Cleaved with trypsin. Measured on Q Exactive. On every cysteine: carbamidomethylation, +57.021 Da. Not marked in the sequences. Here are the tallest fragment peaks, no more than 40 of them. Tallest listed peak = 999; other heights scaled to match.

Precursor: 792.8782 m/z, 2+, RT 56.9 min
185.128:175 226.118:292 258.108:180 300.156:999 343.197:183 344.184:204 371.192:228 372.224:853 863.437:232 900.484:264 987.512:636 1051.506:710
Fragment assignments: 372.224 y3 +PQK, 863.437 y8, 1051.506 y10 +ST, 185.128 b2 +LA, 300.156 b3 +D, 371.192 b4 +A, 900.484 y9-CH4SO, 987.512 y10-CH4SO, 343.197 a4, 226.118 internal-PQ, 258.108 internal-ADA
Potential peptides:
#1 LADAYSTGSSLM(ox)PQK | fairly high
Error: -5.2 ppm | Intensity explained: 96%